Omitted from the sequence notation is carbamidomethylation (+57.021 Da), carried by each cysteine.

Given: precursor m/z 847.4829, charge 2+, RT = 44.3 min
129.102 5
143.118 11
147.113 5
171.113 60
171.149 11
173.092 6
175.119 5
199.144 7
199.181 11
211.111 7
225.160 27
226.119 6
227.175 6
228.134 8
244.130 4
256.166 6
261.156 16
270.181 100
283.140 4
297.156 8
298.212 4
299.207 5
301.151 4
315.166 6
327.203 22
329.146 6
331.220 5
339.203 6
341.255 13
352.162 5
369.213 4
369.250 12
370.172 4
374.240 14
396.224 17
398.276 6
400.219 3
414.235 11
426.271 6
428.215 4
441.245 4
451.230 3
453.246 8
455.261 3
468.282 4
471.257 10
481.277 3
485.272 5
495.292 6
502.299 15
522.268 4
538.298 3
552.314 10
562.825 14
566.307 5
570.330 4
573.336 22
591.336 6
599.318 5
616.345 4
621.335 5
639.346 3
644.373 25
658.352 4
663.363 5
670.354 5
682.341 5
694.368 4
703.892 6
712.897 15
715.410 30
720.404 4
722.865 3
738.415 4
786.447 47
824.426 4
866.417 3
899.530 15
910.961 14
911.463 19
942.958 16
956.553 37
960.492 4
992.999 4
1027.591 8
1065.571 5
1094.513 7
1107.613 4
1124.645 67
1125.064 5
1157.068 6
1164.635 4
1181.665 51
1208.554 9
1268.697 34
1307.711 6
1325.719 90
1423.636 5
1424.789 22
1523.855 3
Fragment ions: y(1) +K = 147.113, y(2) +N = 261.156, y(3) +L = 374.240, y(4) +Q = 502.299, y(5) +A = 573.336, y(6) +A = 644.373, y(7) +A = 715.410, y(8) +A = 786.447, y(9) +L = 899.530, y(10) +G = 956.553, y(11) +A = 1027.591, y(12) +P = 1124.645, y(12)++ = 562.825, y(13) +G = 1181.665, y(13)++ = 591.336, y(14) +S = 1268.697, y(15) +G = 1325.719, y(15)++ = 663.363, y(16) +V = 1424.789, y(16)++ = 712.897, y(17) +V = 1523.855, b(2) +VA = 171.113, b(3) +V = 270.181, b(4) +V = 369.250, b(5) +G = 426.271, b(7) +SG = 570.330, b(9) +PA = 738.415, y(1)-H2O = 129.102, y(2)-NH3 = 244.130, y(4)-NH3 = 485.272, y(12)-NH3 = 1107.613, y(13)-NH3 = 1164.635, y(15)-H2O = 1307.711, y(16)-H2O++ = 703.892, b(6)-H2O = 495.292, b(7)-H2O = 552.314, b(9)-H2O = 720.404, a(2) = 143.118, a(4) = 341.255, a(5) = 398.276, int(VV-CO) = 171.149, int(VV) = 199.144, int(GPA) = 226.119, int(LN) = 228.134, int(VVG) = 256.166, int(GPAG) = 283.140, int(VGSG) = 301.151, int(AVVG) = 327.203, int(PAGL) = 339.203, int(PAGLAA) = 481.277
Top candidate: VAVVGSGPAGLAAAAQLNK
Confidence in the match: high
Calculated mass: 1692.9523 Da | Error: -0.6 ppm | Matched intensity: 73% | Backbone bonds with an ion: 17 of 18 | Species: Synechocystis sp. | Measured neutral mass: 1692.951 Da | Stretches of unproven order: V1-A2

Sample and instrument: This sample is of Synechocystis sp. PCC 6803 substr. GT-I origin. Experimental condition: strain: PCC 6803 substrain GT-I; material: cells; medium: BG-11; setting: turbidostat photobioreactor, artificial day-night light regime, 7% CO2. The protease here was trypsin. Acquisition: HCD on Q Exactive HF.